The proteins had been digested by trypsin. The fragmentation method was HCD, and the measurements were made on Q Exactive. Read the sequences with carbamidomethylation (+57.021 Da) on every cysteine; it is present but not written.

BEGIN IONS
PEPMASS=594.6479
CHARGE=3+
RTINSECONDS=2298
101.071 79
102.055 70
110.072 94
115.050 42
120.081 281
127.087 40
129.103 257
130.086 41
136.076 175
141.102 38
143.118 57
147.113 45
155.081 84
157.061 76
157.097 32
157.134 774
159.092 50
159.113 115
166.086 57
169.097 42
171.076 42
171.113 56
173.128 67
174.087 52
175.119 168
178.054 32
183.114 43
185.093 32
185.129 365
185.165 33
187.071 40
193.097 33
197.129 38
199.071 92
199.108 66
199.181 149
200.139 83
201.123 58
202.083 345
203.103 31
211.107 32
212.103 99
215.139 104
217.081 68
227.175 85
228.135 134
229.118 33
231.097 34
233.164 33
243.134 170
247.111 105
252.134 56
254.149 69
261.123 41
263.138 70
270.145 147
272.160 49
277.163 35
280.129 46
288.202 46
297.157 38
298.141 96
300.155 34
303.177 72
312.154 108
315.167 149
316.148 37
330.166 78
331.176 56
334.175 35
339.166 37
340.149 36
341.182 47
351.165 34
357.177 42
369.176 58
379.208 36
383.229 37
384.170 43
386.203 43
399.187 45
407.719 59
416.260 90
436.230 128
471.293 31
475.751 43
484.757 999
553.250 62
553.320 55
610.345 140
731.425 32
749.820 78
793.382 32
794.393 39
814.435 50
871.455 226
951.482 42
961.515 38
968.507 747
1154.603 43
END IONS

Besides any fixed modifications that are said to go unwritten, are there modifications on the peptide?
Negative.

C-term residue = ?
R (arginine).

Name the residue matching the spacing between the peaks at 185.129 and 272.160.
The residue mass of serine (S) is 87.032, which matches the gap of 87.031.

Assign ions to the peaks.
- y1+ +R, 175.119
- y2+ +Q, 303.177
- y3+ +L, 416.260
- y4+ +H, 553.320
- y4++, 277.163
- y5+ +G, 610.345
- y6++ +F, 379.208
- y7++ +G, 407.719
- y8+ +G, 871.455
- y8++, 436.230
- y9++ +P, 484.757
- y11+ +SV, 1154.603
- b2+ +AL, 185.129
- b3+ +S, 272.160
- b4+ +N, 386.203
- b8+, 814.435
- b10+ +PG, 968.507
- y5-NH3++, 297.157
- b3-H2O+, 254.149
- b4-NH3+, 369.176
- b10-NH3+, 951.482
- a2+, 157.134
- GG internal, 115.050
- PG-CO internal, 127.087
- PG internal, 155.081
- LS-CO internal, 173.128
- SN-CO internal, 174.087
- LS-H2O internal, 183.114
- VP internal, 197.129
- ES-H2O internal, 199.071
- NL-CO internal, 200.139
- LS internal, 201.123
- SN internal, 202.083
- PGG internal, 212.103
- LE-CO internal, 215.139
- ES internal, 217.081
- NL internal, 228.135
- LE internal, 243.134
- ESV-H2O internal, 298.141
- LES-H2O internal, 312.154
- LSN internal, 315.167
- ESV internal, 316.148
- LES internal, 330.166
- NLE-H2O internal, 339.166
- SVPG internal, 341.182
- NLE internal, 357.177
- PGGFGH internal, 553.250
- imm Q, 101.071
- imm E, 102.055
- imm H, 110.072
- imm F, 120.081

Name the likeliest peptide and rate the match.
1. ALSNLESVPGGFGHLQR 99%